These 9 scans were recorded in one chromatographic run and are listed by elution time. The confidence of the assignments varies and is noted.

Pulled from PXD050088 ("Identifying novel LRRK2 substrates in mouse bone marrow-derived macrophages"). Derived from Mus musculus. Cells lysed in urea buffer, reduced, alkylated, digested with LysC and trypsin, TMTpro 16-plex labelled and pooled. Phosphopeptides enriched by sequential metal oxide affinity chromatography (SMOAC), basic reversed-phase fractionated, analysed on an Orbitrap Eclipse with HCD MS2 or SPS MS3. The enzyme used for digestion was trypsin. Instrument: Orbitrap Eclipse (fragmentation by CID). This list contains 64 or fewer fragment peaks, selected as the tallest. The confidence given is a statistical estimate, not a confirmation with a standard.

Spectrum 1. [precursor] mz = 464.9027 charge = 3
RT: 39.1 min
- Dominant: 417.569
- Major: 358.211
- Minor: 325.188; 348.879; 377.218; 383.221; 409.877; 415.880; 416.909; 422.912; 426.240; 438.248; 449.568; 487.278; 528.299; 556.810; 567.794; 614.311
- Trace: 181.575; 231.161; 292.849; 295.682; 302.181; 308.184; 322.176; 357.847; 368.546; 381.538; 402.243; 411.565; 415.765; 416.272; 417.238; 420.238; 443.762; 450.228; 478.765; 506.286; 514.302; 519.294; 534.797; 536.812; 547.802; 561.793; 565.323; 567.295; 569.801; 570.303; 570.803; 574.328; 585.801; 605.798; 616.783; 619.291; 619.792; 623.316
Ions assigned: [(322.176, "y3"), (231.161, "b1^2"), (295.682, "b2^2"), (402.243, "b4^2"), (585.801, "b7^2"), (614.311, "b8^2"), (443.762, "b5-98^2"), (487.278, "b6-98^2"), (536.812, "b7-98^2"), (565.323, "b8-98^2"), (605.798, "b8-17^2")]
First choice: (+304.21)-REGRT(+79.97)SVGF (possible); (+304.21)-REGRTS(+79.97)VGF (unlikely)

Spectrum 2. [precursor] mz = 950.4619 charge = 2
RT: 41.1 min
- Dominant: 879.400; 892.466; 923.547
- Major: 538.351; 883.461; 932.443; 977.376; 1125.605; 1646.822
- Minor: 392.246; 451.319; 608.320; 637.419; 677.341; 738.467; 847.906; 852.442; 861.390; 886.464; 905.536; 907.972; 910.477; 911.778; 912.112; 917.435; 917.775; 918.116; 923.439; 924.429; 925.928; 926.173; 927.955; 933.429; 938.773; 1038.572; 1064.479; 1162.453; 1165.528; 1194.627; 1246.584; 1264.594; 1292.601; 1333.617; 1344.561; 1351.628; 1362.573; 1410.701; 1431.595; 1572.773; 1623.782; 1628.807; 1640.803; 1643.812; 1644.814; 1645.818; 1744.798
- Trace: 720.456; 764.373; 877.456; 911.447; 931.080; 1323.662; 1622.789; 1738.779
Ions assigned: [(451.319, "y1"), (538.351, "y2"), (637.419, "y3"), (738.467, "y4"), (923.547, "y6"), (1038.572, "y7"), (1125.605, "y8"), (1292.601, "y9"), (392.246, "b1"), (608.320, "b3"), (977.376, "b6"), (1162.453, "b8"), (1362.573, "b10"), (720.456, "y4-18"), (905.536, "y6-18"), (1194.627, "y9-98"), (1323.662, "y10-98"), (1410.701, "y11-98"), (677.341, "b4-98"), (764.373, "b5-98"), (879.400, "b6-98"), (1064.479, "b8-98"), (1165.528, "b9-98"), (1264.594, "b10-98"), (1344.561, "b10-18"), (1351.628, "b11-98"), (1431.595, "b11-18")]
First choice: (+304.21)-SSES(+79.97)SDGQTVSK(+304.21) (probable)

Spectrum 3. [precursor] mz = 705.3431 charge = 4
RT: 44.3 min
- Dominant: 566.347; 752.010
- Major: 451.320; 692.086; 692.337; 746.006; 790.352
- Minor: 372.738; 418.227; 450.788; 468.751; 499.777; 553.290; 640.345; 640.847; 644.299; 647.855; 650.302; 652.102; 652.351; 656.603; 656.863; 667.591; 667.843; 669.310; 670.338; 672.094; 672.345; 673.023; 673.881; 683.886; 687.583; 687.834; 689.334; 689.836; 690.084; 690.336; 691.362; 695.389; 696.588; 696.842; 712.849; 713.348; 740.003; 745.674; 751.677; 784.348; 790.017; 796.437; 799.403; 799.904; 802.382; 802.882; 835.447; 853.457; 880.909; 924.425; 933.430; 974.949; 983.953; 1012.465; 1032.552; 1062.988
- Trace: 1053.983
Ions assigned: [(451.320, "y1"), (566.347, "y2"), (695.389, "y3"), (796.437, "y4"), (853.457, "y5"), (499.777, "b5^2"), (689.334, "b8^2"), (802.382, "b10^2"), (751.677, "b17^3"), (790.017, "b18^3"), (835.447, "y5-18"), (418.227, "y5-18^2"), (468.751, "y6-18^2"), (450.788, "b5-98^2"), (640.345, "b8-98^2"), (924.425, "b13-17^2"), (974.949, "b14-17^2"), (1053.983, "b16-17^2"), (640.847, "b8-98^2 13C"), (689.836, "b8^2 13C"), (690.336, "b8^2 13C2"), (802.882, "b10^2 13C")]
First choice: (+304.21)-RSRLT(+79.97)PTT(+79.97)PESSSTGTEDK(+304.21) (possible); (+304.21)-RS(+79.97)RLTPTT(+79.97)PESSSTGTEDK(+304.21) (unlikely); (+304.21)-RSRLT(+79.97)PT(+79.97)TPESSSTGTEDK(+304.21) (unlikely); (+304.21)-RS(+79.97)RLTPT(+79.97)TPESSSTGTEDK(+304.21) (unlikely)

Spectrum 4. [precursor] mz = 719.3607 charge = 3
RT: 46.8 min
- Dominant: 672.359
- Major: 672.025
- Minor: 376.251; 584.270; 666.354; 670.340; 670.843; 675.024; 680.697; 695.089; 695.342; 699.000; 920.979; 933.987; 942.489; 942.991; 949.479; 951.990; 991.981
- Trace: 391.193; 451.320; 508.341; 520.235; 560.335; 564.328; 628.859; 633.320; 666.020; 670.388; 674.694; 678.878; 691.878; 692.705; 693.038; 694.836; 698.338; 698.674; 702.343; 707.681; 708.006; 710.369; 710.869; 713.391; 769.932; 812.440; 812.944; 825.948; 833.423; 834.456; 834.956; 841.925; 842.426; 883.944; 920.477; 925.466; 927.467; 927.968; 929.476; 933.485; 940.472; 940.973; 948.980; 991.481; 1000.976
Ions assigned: [(391.193, "y3"), (520.235, "y4"), (633.320, "y5"), (376.251, "b1"), (560.335, "b3"), (564.328, "b8^2"), (678.878, "b10^2"), (991.481, "b15^2"), (702.343, "y6-98"), (841.925, "y15-98^2"), (713.391, "b11-98^2"), (769.932, "b12-98^2"), (834.456, "b13-98^2"), (942.489, "b15-98^2"), (834.956, "b13-98^2 13C"), (842.426, "y15-98^2 13C"), (991.981, "b15^2 13C")]
First choice: (+304.21)-APSPSINRQTS(+79.97)IETDR (probable)

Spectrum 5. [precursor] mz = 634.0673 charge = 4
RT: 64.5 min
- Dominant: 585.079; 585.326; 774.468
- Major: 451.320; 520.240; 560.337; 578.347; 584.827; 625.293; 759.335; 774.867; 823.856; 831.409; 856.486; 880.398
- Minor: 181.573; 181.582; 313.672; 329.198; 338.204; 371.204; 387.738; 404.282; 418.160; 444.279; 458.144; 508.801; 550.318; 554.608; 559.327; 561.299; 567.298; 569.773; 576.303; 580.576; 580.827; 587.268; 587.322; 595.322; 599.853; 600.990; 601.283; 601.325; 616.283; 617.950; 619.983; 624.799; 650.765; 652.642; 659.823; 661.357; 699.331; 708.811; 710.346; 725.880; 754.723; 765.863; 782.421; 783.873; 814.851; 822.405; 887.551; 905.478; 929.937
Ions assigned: [(708.811, "y10^2"), (759.335, "y11^2"), (823.856, "y12^2"), (880.398, "y13^2"), (587.268, "y13^3"), (929.937, "y14^2"), (652.642, "y15^3"), (404.282, "b1"), (578.347, "b3"), (774.468, "b5"), (887.551, "b6"), (905.478, "b13^2"), (313.672, "y5-98^2"), (650.765, "y9-17^2"), (659.823, "y10-98^2"), (710.346, "y11-98^2"), (774.867, "y12-98^2"), (814.851, "y12-18^2"), (831.409, "y13-98^2"), (560.337, "b3-18"), (856.486, "b13-98^2")]
First choice: (+304.21)-VSSPVLETVQQRT(+79.97)PS(+79.97)RER (probable)

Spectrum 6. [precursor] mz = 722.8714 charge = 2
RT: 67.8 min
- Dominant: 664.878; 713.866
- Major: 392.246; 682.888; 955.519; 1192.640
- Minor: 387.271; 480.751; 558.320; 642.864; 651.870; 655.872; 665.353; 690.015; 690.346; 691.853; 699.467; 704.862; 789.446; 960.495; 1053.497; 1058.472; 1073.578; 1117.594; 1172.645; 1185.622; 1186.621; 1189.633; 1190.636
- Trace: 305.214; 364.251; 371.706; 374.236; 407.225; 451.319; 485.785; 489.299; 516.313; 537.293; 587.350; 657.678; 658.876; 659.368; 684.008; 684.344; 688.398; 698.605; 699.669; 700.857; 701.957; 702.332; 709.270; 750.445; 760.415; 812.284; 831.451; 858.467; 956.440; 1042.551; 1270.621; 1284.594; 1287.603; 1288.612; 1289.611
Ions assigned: [(387.271, "y3"), (516.313, "y4"), (587.350, "y5"), (688.398, "y6"), (789.446, "y7"), (956.440, "y8"), (1053.497, "y9"), (392.246, "b1"), (489.299, "b2"), (1058.472, "b7"), (1270.621, "b9"), (858.467, "y8-98"), (955.519, "y9-98"), (558.320, "b3-98"), (659.368, "b4-98"), (760.415, "b5-98"), (831.451, "b6-98"), (960.495, "b7-98"), (1073.578, "b8-98"), (1172.645, "b9-98"), (364.251, "a1"), (713.866, "precursor-18^2"), (305.214, "cleaved tag")]
First choice: (+304.21)-SPS(+79.97)TTAELVR (confident)

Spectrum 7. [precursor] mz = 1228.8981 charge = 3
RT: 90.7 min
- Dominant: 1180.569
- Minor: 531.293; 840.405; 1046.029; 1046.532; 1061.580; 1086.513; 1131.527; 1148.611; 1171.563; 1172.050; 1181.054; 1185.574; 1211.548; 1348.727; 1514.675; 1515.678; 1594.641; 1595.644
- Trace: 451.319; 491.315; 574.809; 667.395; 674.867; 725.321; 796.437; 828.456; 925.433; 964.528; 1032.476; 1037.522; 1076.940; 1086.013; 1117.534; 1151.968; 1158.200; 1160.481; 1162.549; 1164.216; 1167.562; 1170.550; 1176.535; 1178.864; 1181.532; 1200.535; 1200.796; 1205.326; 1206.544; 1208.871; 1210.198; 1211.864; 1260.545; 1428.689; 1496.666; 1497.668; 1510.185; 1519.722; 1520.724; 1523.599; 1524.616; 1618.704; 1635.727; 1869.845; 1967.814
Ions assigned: [(451.319, "y1"), (667.395, "y3"), (796.437, "y4"), (964.528, "y6"), (1061.580, "y7"), (531.293, "y7^2"), (1148.611, "y8"), (574.809, "y8^2"), (1348.727, "y10"), (674.867, "y10^2"), (1046.029, "y18^2"), (1032.476, "b6"), (1523.599, "b10"), (1594.641, "b11"), (1037.522, "y18-17^2"), (1496.666, "b11-98"), (1046.532, "y18^2 13C"), (1497.668, "b11-98 13C"), (1595.644, "b11 13C")]
First choice: (+304.21)-S(+79.97)PVSNYSEC(+57.02)DAPGNSNSSVSISPPAESEK(+304.21) (unlikely); (+304.21)-SPVS(+79.97)NYSEC(+57.02)DAPGNSNSSVSISPPAESEK(+304.21) (unlikely); (+304.21)-SPVSNY(+79.97)SEC(+57.02)DAPGNSNSSVSISPPAESEK(+304.21) (unlikely); (+304.21)-SPVSNYS(+79.97)EC(+57.02)DAPGNSNSSVSISPPAESEK(+304.21) (unlikely)

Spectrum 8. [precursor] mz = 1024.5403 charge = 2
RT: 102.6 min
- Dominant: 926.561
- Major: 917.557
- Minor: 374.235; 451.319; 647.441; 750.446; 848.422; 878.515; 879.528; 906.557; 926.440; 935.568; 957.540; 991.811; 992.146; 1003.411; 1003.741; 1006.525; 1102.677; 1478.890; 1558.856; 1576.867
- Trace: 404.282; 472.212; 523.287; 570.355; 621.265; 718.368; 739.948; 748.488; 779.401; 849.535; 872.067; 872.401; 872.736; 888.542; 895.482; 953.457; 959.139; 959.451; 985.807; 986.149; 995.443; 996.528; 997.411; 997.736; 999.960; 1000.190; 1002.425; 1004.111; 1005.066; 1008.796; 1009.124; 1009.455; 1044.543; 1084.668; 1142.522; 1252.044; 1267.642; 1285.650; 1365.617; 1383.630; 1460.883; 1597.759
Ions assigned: [(451.319, "y1"), (647.441, "y3"), (748.488, "y4"), (849.535, "y5"), (906.557, "y6"), (1102.677, "y8"), (1576.867, "y12"), (472.212, "b1"), (779.401, "b4"), (1142.522, "b7"), (1597.759, "b12"), (888.542, "y6-18"), (1084.668, "y8-18"), (1478.890, "y12-98"), (1558.856, "y12-18"), (739.948, "y12-98^2"), (848.422, "b5-98"), (1044.543, "b7-98"), (1383.630, "b10-18")]
First choice: (+304.21)-S(+79.97)PPLS(+79.97)PVGTTPVK(+304.21) (confident)

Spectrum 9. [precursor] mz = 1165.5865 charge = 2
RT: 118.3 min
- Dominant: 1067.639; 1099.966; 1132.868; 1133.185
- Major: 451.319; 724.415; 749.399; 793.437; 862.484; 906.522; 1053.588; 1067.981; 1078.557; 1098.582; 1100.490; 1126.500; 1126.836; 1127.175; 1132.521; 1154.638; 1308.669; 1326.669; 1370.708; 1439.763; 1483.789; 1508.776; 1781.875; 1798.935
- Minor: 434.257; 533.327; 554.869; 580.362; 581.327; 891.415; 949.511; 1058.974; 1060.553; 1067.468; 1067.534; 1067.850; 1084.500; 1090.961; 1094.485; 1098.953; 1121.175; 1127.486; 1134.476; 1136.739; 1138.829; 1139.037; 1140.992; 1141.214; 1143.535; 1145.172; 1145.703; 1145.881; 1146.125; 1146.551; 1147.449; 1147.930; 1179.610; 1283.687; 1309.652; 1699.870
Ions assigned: [(451.319, "y1"), (580.362, "y2"), (724.415, "y4"), (891.415, "y5"), (434.257, "b1"), (533.327, "b2"), (749.399, "b4"), (862.484, "b5"), (949.511, "b6"), (1078.557, "b7"), (1179.610, "b8"), (1326.669, "b9"), (1439.763, "b10"), (793.437, "y5-98"), (906.522, "y6-98"), (1053.588, "y7-98"), (1154.638, "y8-98"), (1283.687, "y9-98"), (1370.708, "y10-98"), (1483.789, "y11-98"), (1699.870, "y13-98"), (1798.935, "y14-98"), (1060.553, "b7-18"), (1308.669, "b9-18"), (1508.776, "b11-98"), (1781.875, "b14-98")]
First choice: (+304.21)-EVSELSETFIS(+79.97)GSEK(+304.21) (likely); (+304.21)-EVSELSETFISGS(+79.97)EK(+304.21) (unlikely)